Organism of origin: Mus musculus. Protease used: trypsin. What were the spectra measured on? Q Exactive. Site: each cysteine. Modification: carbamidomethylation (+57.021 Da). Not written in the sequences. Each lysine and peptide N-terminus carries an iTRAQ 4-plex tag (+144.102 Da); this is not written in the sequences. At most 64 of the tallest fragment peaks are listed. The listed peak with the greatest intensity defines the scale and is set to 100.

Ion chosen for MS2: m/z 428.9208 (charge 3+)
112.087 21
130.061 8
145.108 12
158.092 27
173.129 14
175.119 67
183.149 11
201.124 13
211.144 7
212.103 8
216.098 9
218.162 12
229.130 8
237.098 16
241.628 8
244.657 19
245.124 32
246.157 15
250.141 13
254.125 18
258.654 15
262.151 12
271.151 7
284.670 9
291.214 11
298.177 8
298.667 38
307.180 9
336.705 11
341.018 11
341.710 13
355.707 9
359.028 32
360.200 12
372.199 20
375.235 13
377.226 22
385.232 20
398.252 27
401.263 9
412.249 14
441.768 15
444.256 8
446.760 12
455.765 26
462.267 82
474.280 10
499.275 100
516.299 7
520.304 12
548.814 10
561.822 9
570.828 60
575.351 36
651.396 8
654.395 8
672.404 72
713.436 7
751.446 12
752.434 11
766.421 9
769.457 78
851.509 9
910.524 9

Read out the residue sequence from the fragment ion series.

Precursor (3+) at m/z 428.9208: neutral mass 1283.741 Da.

Starting from water plus a proton (19.018), the y series reads from the C-terminus:
y1 175.119: +156.101 = R
y2 262.151: +87.032 = S
y3 375.235: +113.084 = L/I
y4 462.267: +87.032 = S
y5 575.351: +113.084 = L/I
y6 672.404: +97.053 = P
y7 769.457: +97.053 = P
MH+ - last y ion: 515.29 = residues not identified by this step

b ladder from the N-terminus, baseline proton = 1.007:
b1 246.157: +245.150 = T with the terminal +144.10
b2 360.200: +114.043 = N
b3 516.299: +156.099 = R
b ion 910.524: +394.225 = residues not identified by this step
End of the b ladder to MH+ - H2O: 356.21 = residues not identified by this step

Match = TNRPPLSLSR, mass (calc.) = 1283.743 Da. Caveat: nothing in these steps tells L from I.

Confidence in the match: 99%
Ion assignments:
m/z 112.087: R-NH3 immonium
m/z 145.108: tag ion
m/z 158.092: y1-NH3
m/z 173.129: internal LS-CO
m/z 175.119: y1
m/z 183.149: internal PL-CO
m/z 201.124: internal LS
m/z 211.144: internal PL
m/z 218.162: a1
m/z 245.124: y2-NH3
m/z 246.157: b1
m/z 250.141: b3-NH3++
m/z 258.654: b3++
m/z 262.151: y2
m/z 271.151: internal NR
m/z 298.177: b4-H2O++
m/z 298.667: b4-NH3++
m/z 307.180: b4++
m/z 336.705: y6++
m/z 355.707: b5++
m/z 360.200: b2
m/z 375.235: y3
m/z 385.232: y7++
m/z 412.249: b6++
m/z 444.256: y4-H2O
m/z 446.760: b7-H2O++
m/z 455.765: b7++
m/z 462.267: y4
m/z 499.275: b3-NH3
m/z 516.299: b3
m/z 520.304: y9++
m/z 575.351: y5
m/z 654.395: y6-H2O
m/z 672.404: y6
m/z 751.446: y7-H2O
m/z 752.434: y7-NH3
m/z 769.457: y7
m/z 910.524: b7